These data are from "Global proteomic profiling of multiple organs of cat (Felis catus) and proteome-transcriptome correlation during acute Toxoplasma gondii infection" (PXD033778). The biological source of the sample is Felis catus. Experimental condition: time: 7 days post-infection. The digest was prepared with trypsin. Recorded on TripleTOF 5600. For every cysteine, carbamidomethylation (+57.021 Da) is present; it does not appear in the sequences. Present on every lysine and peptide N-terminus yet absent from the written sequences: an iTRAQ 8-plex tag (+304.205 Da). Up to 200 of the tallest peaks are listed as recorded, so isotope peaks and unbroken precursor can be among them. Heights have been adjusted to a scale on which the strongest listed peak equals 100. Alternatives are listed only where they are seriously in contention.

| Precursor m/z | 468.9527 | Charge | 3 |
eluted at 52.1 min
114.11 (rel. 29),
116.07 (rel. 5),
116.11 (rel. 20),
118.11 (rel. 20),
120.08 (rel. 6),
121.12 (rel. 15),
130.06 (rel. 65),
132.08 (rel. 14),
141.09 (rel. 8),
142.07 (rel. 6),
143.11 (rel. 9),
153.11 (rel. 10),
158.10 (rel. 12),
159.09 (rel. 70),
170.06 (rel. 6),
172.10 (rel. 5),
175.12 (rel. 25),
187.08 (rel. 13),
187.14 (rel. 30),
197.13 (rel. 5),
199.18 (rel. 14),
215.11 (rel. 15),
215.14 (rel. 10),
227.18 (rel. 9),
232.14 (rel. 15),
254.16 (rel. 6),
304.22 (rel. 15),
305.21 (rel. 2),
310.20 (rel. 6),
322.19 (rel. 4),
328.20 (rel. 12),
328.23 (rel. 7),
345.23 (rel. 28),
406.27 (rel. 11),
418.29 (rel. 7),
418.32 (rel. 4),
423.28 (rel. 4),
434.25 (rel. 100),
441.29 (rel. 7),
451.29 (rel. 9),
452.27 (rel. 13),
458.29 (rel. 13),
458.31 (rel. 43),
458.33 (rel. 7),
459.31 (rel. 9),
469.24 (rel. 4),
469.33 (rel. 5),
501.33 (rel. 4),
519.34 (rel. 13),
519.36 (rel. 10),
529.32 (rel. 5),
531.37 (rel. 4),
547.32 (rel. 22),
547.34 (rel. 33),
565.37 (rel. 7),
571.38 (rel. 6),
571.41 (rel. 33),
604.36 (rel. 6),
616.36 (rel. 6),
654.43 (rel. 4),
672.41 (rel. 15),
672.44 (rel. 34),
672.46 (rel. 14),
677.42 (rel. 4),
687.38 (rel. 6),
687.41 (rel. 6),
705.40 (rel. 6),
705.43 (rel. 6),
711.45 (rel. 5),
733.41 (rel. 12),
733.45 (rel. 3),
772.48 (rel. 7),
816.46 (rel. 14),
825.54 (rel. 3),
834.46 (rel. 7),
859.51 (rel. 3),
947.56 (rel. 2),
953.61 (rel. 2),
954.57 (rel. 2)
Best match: ELWTILLGR
Confidence: 0.99
Formula: C59[13C]7H109N16[15N]O16
Mass error: -5.7 ppm
Measured neutral mass: 1403.836 Da
Annotation: 434.25 [b1], 159.09 [immonium W], 458.31 [y4], 672.44 [y6], 547.34 [b2], 571.41 [y5], 187.14 [TI-CO internal], 114.11 [reporter ion], 345.23 [y3], 175.12 [y1], 118.11 [reporter ion], 116.11 [reporter ion], 121.12 [reporter ion], 215.11 [y2-NH3], 232.14 [y2], 816.46 [b4-H2O], 199.18 [IL-CO internal], 519.34 [a2], 733.41 [b3], 328.20 [y3-NH3], 158.10 [y1-NH3], 406.27 [a1], 215.14 [TI internal], 227.18 [IL internal], 834.46 [b4], 328.23 [TIL internal], 441.29 [y4-NH3], 705.43 [a3], 529.32 [b2-H2O], 197.13 [TI-H2O internal], 654.43 [y6-H2O], 947.56 [b5], 953.61 [y8-H2O], 954.57 [y8-NH3]